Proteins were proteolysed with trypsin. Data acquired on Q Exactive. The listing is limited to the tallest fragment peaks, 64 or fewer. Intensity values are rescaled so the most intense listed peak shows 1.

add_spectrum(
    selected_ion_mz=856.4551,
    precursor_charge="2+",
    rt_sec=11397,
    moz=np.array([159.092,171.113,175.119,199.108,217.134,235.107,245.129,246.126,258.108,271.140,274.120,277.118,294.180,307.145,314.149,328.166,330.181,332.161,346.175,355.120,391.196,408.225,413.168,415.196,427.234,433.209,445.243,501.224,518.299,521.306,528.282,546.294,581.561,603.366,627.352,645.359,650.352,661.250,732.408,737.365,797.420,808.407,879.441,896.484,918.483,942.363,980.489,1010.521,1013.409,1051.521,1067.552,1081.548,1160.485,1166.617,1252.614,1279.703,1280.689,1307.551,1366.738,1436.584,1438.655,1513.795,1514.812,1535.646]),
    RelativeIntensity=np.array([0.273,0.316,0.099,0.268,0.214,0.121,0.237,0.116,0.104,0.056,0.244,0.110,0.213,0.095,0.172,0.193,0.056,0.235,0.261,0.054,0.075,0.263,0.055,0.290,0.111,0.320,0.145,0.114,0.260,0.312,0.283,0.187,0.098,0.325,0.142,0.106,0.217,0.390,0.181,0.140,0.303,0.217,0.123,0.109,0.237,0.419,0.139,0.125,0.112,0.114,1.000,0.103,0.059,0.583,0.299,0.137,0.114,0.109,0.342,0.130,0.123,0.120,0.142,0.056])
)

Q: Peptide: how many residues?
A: Residue count: 15.

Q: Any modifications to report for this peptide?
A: Nope.

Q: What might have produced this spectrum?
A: TPFSLVGNVFELNFK 0.99

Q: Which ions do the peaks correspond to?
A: 171.113 [a2]; 199.108 [b2]; 217.134 [internal PF-CO]; 235.107 [internal FS]; 245.129 [internal PF]; 271.140 [internal VGN]; 277.118 [internal FE]; 294.180 [y2]; 314.149 [internal PFS-H2O]; 328.166 [b3-H2O]; 332.161 [internal PFS]; 346.175 [b3]; 391.196 [y3-NH3]; 408.225 [y3]; 415.196 [b4-H2O]; 433.209 [b4]; 445.243 [internal PFSL]; 518.299 [a5]; 521.306 [y4]; 528.282 [b5-H2O]; 546.294 [b5]; 627.352 [b6-H2O]; 645.359 [b6]; 650.352 [y5]; 797.420 [y6]; 896.484 [y7]; 1010.521 [y8]; 1067.552 [y9]; 1166.617 [y10]; 1279.703 [y11]; 1366.738 [y12]; 1513.795 [y13]
Likely also present: LC[Carbamidomethyl]YVALDFEQEM[Oxidation]ATAASSSSLEK (3+), giving 274.120 [b2]; 737.365 [y7]; 808.407 [y8]; 879.441 [y9]; 980.489 [y10]; 1051.521 [y11]